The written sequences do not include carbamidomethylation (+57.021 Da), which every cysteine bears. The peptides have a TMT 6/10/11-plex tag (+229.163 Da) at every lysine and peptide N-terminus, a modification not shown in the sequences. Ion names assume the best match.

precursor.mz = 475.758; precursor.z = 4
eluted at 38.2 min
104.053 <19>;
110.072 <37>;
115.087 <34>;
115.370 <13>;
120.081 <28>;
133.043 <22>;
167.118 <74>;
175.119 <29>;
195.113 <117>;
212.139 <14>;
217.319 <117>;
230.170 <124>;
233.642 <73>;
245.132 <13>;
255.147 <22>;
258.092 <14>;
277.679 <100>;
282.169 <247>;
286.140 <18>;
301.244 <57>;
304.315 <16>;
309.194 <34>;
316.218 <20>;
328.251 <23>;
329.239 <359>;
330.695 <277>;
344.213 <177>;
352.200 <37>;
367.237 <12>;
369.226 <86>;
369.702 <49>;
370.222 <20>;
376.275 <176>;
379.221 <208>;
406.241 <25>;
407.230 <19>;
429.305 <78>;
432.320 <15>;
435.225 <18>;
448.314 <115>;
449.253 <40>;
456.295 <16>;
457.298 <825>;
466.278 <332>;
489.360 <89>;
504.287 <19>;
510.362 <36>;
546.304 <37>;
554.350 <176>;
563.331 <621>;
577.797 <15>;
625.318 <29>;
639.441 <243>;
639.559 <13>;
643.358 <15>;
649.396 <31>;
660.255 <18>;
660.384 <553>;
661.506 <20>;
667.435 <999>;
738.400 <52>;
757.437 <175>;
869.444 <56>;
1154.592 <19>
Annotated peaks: y1+ +K = 376.275, y2+ +L = 489.360, y3+ +C = 649.396, b3+ +HEE = 625.318, b4+ +L = 738.400, b4++ = 369.702, b5+ +M = 869.444, b5++ = 435.225, b8+ +LGD = 1154.592, b8++ = 577.797, immonium M = 104.053, immonium H = 110.072, immonium C(cam) = 133.043, intact tag = 230.170
Ranked matches: {"HEELMLGDPCLK": "90%"}
Chemical formula: C77[13C]8H140N18[15N]2O24S2; Explained intensity: 10%; Observed mass: 1899.003 Da
Probably mixed in: NLPLPPPPPPR/3 at m/z 475.29, with y1+ = 175.119, y3+ = 369.226, b2+ = 457.298, y4+ = 466.278, b3+ = 554.350, y5+ = 563.331, y6+ = 660.384, b4+ = 667.435, y7+ = 757.437

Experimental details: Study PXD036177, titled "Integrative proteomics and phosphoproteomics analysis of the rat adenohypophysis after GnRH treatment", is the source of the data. Sample source (organism): Rattus norvegicus. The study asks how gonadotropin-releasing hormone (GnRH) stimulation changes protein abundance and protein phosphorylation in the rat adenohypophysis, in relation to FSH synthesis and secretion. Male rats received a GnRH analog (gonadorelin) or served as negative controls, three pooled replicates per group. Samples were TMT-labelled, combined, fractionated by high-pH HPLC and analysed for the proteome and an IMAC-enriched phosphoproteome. Conditions of this sample: material: adenohypophysis; multiplexed conditions: negative control and GnRH (gonadorelin) treated. Proteins were digested with trypsin. The mass spectrometer used was Q Exactive HF, with HCD as the fragmentation method.